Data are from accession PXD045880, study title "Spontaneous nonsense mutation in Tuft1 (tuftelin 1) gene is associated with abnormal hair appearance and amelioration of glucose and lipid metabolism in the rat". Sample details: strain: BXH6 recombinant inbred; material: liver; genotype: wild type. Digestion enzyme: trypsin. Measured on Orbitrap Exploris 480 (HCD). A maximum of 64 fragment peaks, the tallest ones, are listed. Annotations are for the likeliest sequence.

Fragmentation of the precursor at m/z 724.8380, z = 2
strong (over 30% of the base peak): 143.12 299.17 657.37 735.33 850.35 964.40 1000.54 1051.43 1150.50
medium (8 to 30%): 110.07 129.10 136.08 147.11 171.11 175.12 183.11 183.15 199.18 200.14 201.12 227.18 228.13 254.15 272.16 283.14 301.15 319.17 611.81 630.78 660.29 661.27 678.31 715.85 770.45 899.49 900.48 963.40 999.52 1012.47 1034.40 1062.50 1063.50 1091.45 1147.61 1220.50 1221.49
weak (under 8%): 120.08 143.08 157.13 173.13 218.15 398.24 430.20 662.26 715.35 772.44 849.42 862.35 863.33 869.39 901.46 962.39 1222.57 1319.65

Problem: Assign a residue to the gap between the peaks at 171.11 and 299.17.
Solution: They sit 128.06 apart, and that matches glutamine (Q) (residue mass 128.06).

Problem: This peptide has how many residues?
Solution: The peptide is 14 residues long.

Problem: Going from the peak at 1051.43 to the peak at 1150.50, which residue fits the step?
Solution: Gap of 99.07 observed, consistent with residue mass 99.07 for valine (V).

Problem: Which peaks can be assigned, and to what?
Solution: 143.12 a2, 171.11 b2, 175.12 y1, 200.14 int QV-CO, 228.13 int QV, 283.14 int VSN-H2O, 299.17 b3, 301.15 int VSN, 319.17 y3, 398.24 b4, 630.78 y12-H2O^2, 678.31 y6, 735.33 y7, 850.35 y8, 964.40 y9, 1034.40 y10-NH3, 1051.43 y10, 1150.50 y11

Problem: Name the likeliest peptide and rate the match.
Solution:
#1 GIQVSNDGPC[Methylthio]LGSR (99%)

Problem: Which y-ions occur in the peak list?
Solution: y1, y3, y6, y7, y8, y9, y10 and y11.

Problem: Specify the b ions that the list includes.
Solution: b2, b3 and b4.

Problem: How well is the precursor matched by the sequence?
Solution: From the calculated m/z, 724.8347, an error of +4.6 ppm follows.

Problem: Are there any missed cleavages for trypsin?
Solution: Zero missed sites.